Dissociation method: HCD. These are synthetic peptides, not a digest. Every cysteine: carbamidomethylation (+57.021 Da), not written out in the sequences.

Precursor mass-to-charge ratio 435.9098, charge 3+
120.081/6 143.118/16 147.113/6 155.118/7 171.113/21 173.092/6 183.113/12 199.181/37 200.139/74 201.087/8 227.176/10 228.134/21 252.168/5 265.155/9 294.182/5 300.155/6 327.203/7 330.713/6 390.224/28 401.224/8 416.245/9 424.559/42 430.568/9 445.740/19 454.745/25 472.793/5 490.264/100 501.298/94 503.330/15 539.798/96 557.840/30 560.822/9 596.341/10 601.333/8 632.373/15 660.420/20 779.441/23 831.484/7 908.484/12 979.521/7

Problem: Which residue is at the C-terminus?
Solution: K = lysine.

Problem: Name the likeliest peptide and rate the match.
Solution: NLVAEFESRLK
Confidence: secure, 99%
Not ruled out: nothing close

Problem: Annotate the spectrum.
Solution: 120.081 = imm. F; 143.118 = internal VA-CO; 147.113 = y1; 171.113 = internal VA; 173.092 = internal AE-CO; 200.139 = a2; 201.087 = internal AE; 228.134 = b2; 252.168 = y4++; 300.155 = internal VAE; 327.203 = b3; 390.224 = y6++; 445.740 = y7-H2O++; 454.745 = y7++; 490.264 = y8++; 503.330 = y4; 539.798 = y9++; 596.341 = y10++; 632.373 = y5; 779.441 = y6; 908.484 = y7; 979.521 = y8